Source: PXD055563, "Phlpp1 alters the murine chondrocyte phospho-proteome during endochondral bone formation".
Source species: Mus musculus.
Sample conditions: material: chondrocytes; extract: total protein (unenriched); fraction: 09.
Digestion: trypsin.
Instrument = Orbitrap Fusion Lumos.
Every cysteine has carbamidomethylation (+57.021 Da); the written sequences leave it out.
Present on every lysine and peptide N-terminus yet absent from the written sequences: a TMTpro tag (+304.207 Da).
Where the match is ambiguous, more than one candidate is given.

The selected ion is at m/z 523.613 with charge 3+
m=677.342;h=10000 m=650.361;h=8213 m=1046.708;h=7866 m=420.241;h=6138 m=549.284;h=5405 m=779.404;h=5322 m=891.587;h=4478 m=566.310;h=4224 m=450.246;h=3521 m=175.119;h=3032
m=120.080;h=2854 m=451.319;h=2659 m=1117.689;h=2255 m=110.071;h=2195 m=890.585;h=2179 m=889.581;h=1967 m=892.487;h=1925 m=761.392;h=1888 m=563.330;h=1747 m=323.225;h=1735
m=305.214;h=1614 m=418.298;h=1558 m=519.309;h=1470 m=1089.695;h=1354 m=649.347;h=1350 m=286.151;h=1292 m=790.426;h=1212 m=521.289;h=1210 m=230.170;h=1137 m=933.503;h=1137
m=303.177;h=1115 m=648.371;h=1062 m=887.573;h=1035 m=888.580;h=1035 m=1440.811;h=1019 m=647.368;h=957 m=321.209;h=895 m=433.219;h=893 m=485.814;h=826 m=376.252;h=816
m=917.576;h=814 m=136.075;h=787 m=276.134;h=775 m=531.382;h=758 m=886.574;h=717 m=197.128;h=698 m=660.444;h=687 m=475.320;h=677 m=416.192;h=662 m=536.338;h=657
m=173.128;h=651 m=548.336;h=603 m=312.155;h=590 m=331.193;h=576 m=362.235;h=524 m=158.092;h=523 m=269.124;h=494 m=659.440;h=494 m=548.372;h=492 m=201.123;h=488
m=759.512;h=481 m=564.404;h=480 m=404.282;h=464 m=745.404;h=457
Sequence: DEQLESLFQR (very strong)
Modifications: only the fixed ones
Molecular formula: C62[13C]7H110N16[15N]2O23
Monoisotopic mass: 1567.8167 Da
Bonds covered: 9 of 9
From protein: Eukaryotic translation initiation factor 2 subunit 1 (Eif2s1, Q6ZWX6)
Location: 124-133
Neutral mass: 1567.817 Da
Order not fixed by the main ion series: none
Ions assigned:
- 175.119: y1
- 303.177: y2
- 450.246: y3
- 563.330: y4
- 650.361: y5
- 779.404: y6
- 892.487: y7
- 420.241: b1
- 549.284: b2
- 677.342: b3
- 790.426: b4
- 158.092: y1-NH3
- 286.151: y2-NH3
- 433.219: y3-NH3
- 761.392: y6-H2O
- 521.289: a2
- 649.347: a3
- 173.128: int SL-CO
- 201.123: int SL
- 276.134: int FQ
- 120.080: Imm-F
- 305.214: tag ion